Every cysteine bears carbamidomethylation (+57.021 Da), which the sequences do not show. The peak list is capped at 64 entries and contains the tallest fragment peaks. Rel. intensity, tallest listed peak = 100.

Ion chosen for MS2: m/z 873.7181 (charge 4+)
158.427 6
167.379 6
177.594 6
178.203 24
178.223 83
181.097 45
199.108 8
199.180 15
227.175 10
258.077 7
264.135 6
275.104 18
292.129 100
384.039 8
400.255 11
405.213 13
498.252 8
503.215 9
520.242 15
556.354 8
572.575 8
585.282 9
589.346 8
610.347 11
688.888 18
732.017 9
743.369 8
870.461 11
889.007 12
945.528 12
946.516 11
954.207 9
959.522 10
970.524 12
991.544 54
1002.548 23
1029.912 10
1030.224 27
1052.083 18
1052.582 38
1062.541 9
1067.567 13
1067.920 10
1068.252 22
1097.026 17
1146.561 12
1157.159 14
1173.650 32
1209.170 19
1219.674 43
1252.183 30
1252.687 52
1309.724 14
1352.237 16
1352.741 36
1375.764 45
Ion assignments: int PT-H2O at 181.097, int PT at 199.108, int LI-CO at 199.180, int LI at 227.175, a2 at 264.135, b2-NH3 at 275.104, b2 at 292.129, y4 at 400.255, b3 at 405.213, b4-NH3 at 503.215, b4 at 520.242, y5 at 556.354, y11++ at 610.347, y18++ at 945.528, y28+++ at 991.544, y19++ at 1002.548, y20++ at 1052.083, y20++ isotope at 1052.582, y30+++ at 1067.567, y11 at 1219.674, y23++ at 1252.183, y23++ isotope at 1252.687, y25++ at 1352.237, y25++ isotope at 1352.741, y13 at 1375.764
Top hit: YQLDPTASISAK(+114.04)VNNSSLIGVGYTQTLRPGVK
Estimated confidence: highly likely
Next best: none in contention
Elemental formula: C153H251N43O50 | Error: +0.4 ppm | Matched intensity: 59% | Backbone bonds with an ion: 12 of 31 | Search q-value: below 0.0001 | Protein match: Non-selective voltage-gated ion channel VDAC2 (VDAC2, P45880) | Residues: 236-267 | Protein's organism: Homo sapiens | Measured neutral mass: 3490.843 Da

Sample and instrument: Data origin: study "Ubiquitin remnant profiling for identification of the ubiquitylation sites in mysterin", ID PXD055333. Sampled organism(s): Homo sapiens. HEK293T lysates trypsin-digested; K-ε-GG ubiquitin remnant peptides enriched (PTMScan kit); EASY-nLC 1200 C18 120-min gradient; Orbitrap Fusion Lumos DDA, HCD 30%. Sample details: strain: HEK293T; material: cells; genotype: mysterin RING finger mutant (H4014N) overexpression; extract: K-ε-GG ubiquitin remnant peptide enrichment. Protease used: trypsin. Instrument and fragmentation method: Orbitrap Fusion Lumos, HCD.